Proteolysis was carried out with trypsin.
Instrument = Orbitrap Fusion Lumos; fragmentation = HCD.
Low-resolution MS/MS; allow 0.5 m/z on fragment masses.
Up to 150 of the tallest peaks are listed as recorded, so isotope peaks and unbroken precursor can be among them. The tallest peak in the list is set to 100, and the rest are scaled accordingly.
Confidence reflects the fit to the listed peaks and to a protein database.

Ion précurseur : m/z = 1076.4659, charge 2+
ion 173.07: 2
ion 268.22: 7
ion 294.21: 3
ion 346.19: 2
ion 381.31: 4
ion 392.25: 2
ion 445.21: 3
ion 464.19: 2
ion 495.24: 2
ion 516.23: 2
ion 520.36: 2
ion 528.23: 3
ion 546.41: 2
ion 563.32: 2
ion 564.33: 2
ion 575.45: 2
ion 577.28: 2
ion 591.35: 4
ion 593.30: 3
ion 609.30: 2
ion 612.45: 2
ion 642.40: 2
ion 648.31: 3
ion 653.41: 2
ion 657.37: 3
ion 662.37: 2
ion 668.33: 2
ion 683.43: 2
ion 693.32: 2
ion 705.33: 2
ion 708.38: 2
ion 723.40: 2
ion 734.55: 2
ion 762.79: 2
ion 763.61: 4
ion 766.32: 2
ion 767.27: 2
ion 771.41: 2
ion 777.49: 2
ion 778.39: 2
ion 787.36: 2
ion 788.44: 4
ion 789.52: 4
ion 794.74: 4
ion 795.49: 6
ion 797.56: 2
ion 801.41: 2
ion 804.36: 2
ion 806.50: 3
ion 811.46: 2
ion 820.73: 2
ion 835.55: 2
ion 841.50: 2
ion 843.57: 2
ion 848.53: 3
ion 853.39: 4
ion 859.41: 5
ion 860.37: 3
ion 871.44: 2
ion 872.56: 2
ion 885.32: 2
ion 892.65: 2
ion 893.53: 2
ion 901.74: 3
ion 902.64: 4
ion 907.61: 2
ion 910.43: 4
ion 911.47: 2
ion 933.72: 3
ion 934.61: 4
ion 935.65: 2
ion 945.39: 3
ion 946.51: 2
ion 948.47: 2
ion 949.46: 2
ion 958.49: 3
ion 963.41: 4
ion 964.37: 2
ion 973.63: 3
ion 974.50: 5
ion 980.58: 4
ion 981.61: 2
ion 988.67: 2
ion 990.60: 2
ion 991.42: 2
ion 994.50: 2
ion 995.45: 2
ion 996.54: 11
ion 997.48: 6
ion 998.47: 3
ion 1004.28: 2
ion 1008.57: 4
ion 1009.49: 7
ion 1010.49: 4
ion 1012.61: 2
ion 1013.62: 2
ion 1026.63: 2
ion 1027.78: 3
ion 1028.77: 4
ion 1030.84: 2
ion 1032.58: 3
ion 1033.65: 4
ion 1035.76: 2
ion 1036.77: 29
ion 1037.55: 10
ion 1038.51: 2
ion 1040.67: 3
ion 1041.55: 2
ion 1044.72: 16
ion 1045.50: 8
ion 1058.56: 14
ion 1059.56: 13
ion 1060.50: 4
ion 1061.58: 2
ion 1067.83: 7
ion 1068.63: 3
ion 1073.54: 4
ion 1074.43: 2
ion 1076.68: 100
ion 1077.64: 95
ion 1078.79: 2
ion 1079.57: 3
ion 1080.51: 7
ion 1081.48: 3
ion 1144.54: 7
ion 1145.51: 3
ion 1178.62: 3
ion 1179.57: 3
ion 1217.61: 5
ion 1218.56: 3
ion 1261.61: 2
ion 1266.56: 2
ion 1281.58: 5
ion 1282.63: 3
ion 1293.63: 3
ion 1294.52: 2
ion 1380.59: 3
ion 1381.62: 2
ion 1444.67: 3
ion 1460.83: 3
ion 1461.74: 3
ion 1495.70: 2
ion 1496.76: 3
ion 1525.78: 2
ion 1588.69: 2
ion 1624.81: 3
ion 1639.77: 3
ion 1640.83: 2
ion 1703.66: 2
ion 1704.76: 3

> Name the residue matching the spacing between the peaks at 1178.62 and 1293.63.
Peak-to-peak difference 115.01; matches aspartate (D), residue mass 115.03.

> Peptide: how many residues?
19 residues in total.

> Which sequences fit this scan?
ATLYDGSYHAVDSDEM[Oxidation]SFK
Estimated probability: 0.99
Competing matches: none

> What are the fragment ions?
173.07 → b2
268.22 → b3-H2O
294.21 → y2
381.31 → y3
528.23 → y4
546.41 → b5-H2O
564.33 → b5
593.30 → a6
657.37 → y5
708.38 → b7
766.32 → y13²⁺
853.39 → b8-H2O
859.41 → y7
860.37 → y7 13C
871.44 → b8
974.50 → y8
1008.57 → b9
1073.54 → y9
1074.43 → y9 13C
1079.57 → b10
1144.54 → y10
1145.51 → y10 13C
1178.62 → b11
1281.58 → y11
1282.63 → y11 13C
1293.63 → b12
1294.52 → b12 13C
1380.59 → b13
1381.62 → b13 13C
1444.67 → y12
1495.70 → b14
1588.69 → y14
1624.81 → b15
1703.66 → y15
1704.76 → y15 13C

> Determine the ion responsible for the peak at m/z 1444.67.
m/z 1444.67 is assigned as y12, that is, the last 12 residues (YHAVDSDEMSFK), charge 1+.